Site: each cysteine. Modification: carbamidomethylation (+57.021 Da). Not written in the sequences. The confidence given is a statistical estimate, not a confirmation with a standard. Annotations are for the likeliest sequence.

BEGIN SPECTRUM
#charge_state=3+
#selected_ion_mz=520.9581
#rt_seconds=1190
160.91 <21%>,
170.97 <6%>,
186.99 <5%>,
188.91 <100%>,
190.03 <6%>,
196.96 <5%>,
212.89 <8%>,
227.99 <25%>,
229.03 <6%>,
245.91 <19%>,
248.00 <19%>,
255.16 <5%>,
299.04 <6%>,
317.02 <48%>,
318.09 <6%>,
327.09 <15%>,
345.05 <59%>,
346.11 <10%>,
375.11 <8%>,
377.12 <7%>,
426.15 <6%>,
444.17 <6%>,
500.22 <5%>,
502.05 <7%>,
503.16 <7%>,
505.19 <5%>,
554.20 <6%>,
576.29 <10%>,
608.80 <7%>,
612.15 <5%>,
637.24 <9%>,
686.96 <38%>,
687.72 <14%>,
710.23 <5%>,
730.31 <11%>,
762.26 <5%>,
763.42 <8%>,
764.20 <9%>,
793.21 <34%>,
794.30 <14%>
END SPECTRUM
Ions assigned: y2 +TK 248.00 | y4 +EK 505.19 | y5 +A 576.29 | y7 +SV 762.26 | y12 2+ 608.80 | y14 2+ +GV 686.96 | y15 2+ +S 730.31 | b2 +TS 188.91 | b3 +G 245.91 | b4 +V 345.05 | b5 +V 444.17 | b2-H2O 170.97 | b3-H2O 227.99 | b4-H2O 327.09 | b5-H2O 426.15 | b6-H2O 554.20 | b7-NH3 612.15 | b8-H2O 710.23 | a2 160.91 | a4 317.02
Matches:
* TSGVVQGVASVAEKTK - 0.99
PTMs: none
Theoretical neutral mass: 1559.8519 Da
Mass error: +0.4 ppm
Explained intensity: 70%
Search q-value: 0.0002
Protein match: Beta-synuclein (Sncb, Q91ZZ3)
Species: Mus musculus

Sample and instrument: The sample originates from Mus musculus. Protein cleavage by trypsin. Instrument of acquisition: LTQ Orbitrap Velos. Low-resolution MS/MS; allow 0.5 m/z on fragment masses.